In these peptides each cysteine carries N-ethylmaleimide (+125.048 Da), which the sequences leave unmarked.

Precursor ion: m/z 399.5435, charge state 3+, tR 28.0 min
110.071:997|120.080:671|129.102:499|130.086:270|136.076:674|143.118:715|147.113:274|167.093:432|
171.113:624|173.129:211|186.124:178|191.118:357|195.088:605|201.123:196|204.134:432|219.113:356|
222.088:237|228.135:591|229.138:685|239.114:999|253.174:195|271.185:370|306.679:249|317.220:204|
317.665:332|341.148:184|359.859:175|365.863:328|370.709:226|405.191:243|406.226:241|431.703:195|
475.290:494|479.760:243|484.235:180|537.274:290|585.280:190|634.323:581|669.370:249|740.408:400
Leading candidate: THFAAGHSALGK - 0.99
Modified residues: none
Molecular formula: C53H81N17O15
Mass error: -0.9 ppm
Bond coverage: 11 of 11
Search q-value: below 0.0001
Specificity: one end was not made by the enzyme
Order not fixed by the main ion series: none
Identified fragments: b2 = 239.114, imm H = 110.071, internal-LG-CO = 143.118, imm F = 120.080, internal-LG = 171.113, internal-GH = 195.088, y1-H2O = 129.102, y5 = 475.290, internal-GH-CO = 167.093, y2 = 204.134, y8 = 740.408, internal-FA-CO = 191.118, internal-FA = 219.113, y11+++ = 365.863, y1 = 147.113, y1-NH3 = 130.086, y7 = 669.370, y6++ = 306.679, b8++ = 405.191, y10++ = 479.760, y9++ = 406.226, y8++ = 370.709, y3 = 317.220, b9-H2O++ = 431.703, b6 = 585.280, y2-H2O = 186.124

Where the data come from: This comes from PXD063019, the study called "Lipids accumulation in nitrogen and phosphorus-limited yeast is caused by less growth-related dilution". The study covers Yarrowia lipolytica and Rhodotorula toruloides. Sample details: strain: IFO0880; material: cells; method: label-free data-dependent acquisition, Orbitrap Fusion Lumos. The peptides result from digestion with trypsin. Fragmentation was carried out by HCD.